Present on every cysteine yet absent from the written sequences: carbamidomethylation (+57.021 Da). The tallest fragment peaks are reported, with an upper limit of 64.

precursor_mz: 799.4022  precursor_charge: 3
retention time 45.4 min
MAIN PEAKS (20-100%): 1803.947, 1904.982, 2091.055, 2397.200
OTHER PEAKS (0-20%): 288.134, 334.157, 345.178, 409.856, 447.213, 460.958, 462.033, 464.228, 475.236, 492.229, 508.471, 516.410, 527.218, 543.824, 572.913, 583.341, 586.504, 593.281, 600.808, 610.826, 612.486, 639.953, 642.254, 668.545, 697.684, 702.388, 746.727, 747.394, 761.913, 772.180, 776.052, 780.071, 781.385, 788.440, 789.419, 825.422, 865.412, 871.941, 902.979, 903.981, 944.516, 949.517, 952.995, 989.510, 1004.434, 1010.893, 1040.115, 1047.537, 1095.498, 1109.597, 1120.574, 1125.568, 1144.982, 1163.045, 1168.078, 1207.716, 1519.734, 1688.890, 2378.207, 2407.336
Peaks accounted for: 2091.055 y19, 1904.982 y18, 1803.947 y17, 1688.890 y16, 288.134 b3-H2O, 952.995 y18 2+, 492.229 b4, 464.228 a4, 702.388 y13 2+, 334.157 int FW, 543.824 y10 2+, 593.281 b5, 345.178 y3-NH3, 1125.568 b21 2+
Best match: ASFWTN[+0.9840]GIDSETKGVDLVISQK
Match probability: 0.80
Alternative assignments: something unlisted [0.20]

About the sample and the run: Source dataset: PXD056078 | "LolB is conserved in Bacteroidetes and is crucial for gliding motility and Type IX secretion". The biological source of the sample is Flavobacterium johnsoniae. Protease used: trypsin. Measured on timsTOF Pro.